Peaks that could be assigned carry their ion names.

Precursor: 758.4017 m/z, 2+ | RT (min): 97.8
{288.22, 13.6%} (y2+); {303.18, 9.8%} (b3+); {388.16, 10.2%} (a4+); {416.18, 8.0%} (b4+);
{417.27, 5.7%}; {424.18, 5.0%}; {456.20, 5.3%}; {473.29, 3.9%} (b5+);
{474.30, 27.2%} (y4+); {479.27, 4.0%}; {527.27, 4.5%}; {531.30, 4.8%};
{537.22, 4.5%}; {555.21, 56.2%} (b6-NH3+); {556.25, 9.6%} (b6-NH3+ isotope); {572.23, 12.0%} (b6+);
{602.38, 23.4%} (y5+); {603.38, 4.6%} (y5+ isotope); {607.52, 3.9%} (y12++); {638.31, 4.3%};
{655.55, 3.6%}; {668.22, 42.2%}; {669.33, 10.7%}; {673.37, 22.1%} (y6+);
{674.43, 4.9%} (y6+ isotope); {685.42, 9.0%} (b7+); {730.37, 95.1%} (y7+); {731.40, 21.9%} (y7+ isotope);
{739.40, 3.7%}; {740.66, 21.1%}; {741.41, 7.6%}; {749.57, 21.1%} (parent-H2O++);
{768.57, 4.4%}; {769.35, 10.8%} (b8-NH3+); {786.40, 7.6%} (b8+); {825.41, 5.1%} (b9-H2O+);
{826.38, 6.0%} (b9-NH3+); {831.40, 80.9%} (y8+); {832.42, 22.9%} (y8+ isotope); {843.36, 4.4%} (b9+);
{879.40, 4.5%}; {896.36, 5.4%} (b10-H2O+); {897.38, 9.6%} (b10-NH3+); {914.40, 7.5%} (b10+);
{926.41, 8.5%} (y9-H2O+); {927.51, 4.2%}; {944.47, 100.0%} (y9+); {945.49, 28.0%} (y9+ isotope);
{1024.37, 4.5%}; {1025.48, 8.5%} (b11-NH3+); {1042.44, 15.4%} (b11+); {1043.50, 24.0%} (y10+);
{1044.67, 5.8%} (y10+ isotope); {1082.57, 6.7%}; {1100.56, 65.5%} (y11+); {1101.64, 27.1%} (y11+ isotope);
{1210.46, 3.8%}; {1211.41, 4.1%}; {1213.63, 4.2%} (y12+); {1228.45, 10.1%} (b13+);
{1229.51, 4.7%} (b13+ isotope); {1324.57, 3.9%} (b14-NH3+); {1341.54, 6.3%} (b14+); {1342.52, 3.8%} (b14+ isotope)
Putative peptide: MGNIGVLTGAQGEIR [0.99]
Theoretical neutral mass: 1514.7875 Da
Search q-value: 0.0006
Species: Pisum sativum
Observed mass: 1514.789 Da
Stretches of unproven order: M1-N3, G12-E13

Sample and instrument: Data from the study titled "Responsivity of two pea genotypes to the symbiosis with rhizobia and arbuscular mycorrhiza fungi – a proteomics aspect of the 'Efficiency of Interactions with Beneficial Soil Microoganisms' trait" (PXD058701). The sample material stems from Lathyrus oleraceus. Sample conditions: strain: k-3358 (low responsive); material: root; treatment: Rhizobium leguminosarum bv. viciae RCAM 1026 + arbuscular mycorrhizal fungi; time: 4 weeks growth; medium: non-sterile soil. Digestion was done with trypsin. The measurements used LTQ Orbitrap as the mass spectrometer and CID for fragmentation. MS2 resolution: low (0.5 m/z tolerance).